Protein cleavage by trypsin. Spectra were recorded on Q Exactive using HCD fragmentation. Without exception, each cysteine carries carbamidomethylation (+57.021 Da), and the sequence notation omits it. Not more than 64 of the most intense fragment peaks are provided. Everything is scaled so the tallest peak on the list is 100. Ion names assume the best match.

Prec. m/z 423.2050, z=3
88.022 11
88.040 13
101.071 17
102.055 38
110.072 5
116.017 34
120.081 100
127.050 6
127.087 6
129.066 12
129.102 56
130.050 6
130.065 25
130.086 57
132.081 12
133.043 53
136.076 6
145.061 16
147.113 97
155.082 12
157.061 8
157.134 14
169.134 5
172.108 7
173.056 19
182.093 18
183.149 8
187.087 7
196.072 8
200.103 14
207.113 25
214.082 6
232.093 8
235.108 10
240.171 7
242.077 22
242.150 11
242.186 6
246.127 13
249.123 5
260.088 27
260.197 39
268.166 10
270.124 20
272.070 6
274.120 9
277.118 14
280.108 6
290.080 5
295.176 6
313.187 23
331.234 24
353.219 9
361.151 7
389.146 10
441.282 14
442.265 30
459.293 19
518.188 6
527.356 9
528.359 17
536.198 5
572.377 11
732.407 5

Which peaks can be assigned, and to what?
147.113 -> y1, 260.197 -> y2, 331.234 -> y3, 459.293 -> y4, 572.377 -> y5, 732.407 -> y6, 173.056 -> b2, 260.088 -> b3, 536.198 -> b5, 129.102 -> y1-H2O, 130.086 -> y1-NH3, 242.186 -> y2-H2O, 441.282 -> y4-H2O, 442.265 -> y4-NH3, 242.077 -> b3-H2O, 389.146 -> b4-H2O, 518.188 -> b5-H2O, 88.040 -> a1, 145.061 -> a2, 232.093 -> a3, 172.108 -> internal QA-CO, 200.103 -> internal QA, 207.113 -> internal SF-CO, 235.108 -> internal SF, 242.150 -> internal IQ, 246.127 -> internal CI-CO, 249.123 -> internal FE-CO, 272.070 -> internal EC-H2O, 274.120 -> internal CI, 277.118 -> internal FE, 290.080 -> internal EC, 313.187 -> internal IQA, 101.071 -> Q immonium, 102.055 -> E immonium, 120.081 -> F immonium, 133.043 -> C(cam) immonium

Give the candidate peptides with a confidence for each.
DGSFECIQAIK
Match confidence: 99%